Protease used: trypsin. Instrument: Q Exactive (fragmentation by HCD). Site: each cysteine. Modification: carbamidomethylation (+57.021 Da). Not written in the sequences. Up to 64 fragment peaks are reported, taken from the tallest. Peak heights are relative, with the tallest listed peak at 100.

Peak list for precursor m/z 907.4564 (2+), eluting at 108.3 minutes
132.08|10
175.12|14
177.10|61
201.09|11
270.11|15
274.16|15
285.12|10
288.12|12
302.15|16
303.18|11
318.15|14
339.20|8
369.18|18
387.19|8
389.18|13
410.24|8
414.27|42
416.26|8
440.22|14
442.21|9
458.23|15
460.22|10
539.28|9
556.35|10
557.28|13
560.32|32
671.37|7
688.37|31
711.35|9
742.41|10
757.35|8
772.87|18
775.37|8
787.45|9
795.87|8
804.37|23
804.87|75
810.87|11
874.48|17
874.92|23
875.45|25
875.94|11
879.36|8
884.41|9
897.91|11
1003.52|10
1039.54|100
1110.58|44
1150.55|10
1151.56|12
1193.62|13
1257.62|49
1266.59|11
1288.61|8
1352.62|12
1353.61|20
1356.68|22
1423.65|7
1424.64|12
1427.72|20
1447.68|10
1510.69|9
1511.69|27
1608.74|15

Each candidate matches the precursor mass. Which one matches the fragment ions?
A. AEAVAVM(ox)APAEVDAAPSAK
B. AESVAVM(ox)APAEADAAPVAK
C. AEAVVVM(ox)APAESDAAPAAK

Which one? B, AESVAVM(ox)APAEADAAPVAK. How many b and y ions does each candidate match? 1 for A, 14 for B and 1 for C.

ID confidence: 99%
Annotation: 414.27 y4 | 556.35 y6 | 671.37 y7 | 742.41 y8 | 1039.54 y11 | 1110.58 y12 | 1257.62 y13 | 1356.68 y14 | 1427.72 y15 | 201.09 b2 | 288.12 b3 | 387.19 b4 | 458.23 b5 | 775.37 b8 | 1193.62 y13-CH4SO | 270.11 b3-H2O | 369.18 b4-H2O | 440.22 b5-H2O | 539.28 b6-H2O | 757.35 b8-H2O | 875.45 precursor-CH4SO++ | 318.15 int(AVM(ox)) | 339.20 int(AAPV) | 389.18 int(AVM(ox)A)